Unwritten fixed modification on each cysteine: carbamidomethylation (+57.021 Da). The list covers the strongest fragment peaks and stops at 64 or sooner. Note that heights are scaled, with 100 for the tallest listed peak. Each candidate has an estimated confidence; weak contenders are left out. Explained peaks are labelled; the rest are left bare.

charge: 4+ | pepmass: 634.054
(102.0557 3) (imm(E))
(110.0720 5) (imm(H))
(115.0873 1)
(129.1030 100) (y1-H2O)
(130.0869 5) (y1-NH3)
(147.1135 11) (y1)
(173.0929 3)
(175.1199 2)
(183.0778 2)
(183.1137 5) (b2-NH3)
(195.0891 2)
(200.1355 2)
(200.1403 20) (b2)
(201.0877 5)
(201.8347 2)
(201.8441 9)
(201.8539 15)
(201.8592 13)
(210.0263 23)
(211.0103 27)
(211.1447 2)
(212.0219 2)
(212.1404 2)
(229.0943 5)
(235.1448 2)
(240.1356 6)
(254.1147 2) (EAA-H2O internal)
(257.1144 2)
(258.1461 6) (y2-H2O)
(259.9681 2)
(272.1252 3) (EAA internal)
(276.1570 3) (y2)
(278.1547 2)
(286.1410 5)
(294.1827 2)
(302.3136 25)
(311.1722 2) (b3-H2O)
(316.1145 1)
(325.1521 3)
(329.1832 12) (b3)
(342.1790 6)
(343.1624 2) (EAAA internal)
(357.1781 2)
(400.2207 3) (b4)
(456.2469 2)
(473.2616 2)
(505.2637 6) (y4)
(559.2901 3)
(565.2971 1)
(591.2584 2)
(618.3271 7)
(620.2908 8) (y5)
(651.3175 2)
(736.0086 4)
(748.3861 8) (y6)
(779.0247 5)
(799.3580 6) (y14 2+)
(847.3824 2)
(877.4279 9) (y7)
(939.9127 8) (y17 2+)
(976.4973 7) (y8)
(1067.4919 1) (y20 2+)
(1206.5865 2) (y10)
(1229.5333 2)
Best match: AKEAAALGSHGSCSTEVEKDTQEK
ID confidence: confident
Modifications: only the fixed ones; Theoretical neutral mass: 2532.1762 Da; Backbone bonds with an ion: 13 of 23; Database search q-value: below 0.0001; Taxon: Bos taurus; Order taken from the database: A1-K2, A5-L7, G8-H10, G11-S14, T15-E16, T21-Q22

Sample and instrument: This one is from Bos taurus. Conditions of this sample: material: in vitro matured oocytes (pool of 200). Protease: trypsin. Run on Q Exactive.